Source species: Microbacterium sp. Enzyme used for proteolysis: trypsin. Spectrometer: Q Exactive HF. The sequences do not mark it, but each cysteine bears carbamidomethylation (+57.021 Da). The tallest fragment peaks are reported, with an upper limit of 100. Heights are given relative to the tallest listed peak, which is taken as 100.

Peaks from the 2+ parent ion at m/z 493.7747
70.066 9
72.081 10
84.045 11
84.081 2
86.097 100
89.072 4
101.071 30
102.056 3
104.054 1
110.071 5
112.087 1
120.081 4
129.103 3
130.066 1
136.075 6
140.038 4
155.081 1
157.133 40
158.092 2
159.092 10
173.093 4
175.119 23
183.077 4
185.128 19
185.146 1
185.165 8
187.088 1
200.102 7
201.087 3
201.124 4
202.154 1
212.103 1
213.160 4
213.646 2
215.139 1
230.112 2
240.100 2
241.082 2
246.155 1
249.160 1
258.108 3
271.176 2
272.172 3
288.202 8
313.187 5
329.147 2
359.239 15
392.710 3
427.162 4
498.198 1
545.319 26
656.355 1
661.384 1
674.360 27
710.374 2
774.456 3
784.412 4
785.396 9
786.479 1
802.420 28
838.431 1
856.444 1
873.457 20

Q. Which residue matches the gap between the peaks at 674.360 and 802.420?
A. The spacing of 128.060 matches glutamine (Q), whose residue mass is 128.059.

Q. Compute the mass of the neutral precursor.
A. 985.535 Da, obtained as 2 × (m/z − 1.00728).

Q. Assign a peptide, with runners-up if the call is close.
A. LAQEWALR
Probability correct: 99%

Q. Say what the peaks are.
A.
* 175.119 = y1+
* 288.202 = y2+
* 359.239 = y3+
* 545.319 = y4+
* 674.360 = y5+
* 802.420 = y6+
* 873.457 = y7+
* 185.128 = b2+
* 313.187 = b3+
* 158.092 = y1-NH3+
* 271.176 = y2-NH3+
* 656.355 = y5-H2O+
* 784.412 = y6-H2O+
* 785.396 = y6-NH3+
* 392.710 = y6-H2O++
* 157.133 = a2+
* 200.102 = internal-AQ
* 230.112 = internal-QE-CO
* 240.100 = internal-QE-H2O
* 258.108 = internal-QE
* 329.147 = internal-AQE
* 84.045 = imm(E-H2O)
* 86.097 = imm(L/I)
* 101.071 = imm(Q)
* 102.056 = imm(E)
* 112.087 = imm(R-NH3)
* 159.092 = imm(W)

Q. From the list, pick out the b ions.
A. b2 and b3.

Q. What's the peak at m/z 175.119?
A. m/z 175.119 is assigned as y1+, that is, the last residue (R), charge 1+.

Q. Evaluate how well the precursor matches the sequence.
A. m/z calculated: 493.7745. Resulting error: +0.3 ppm.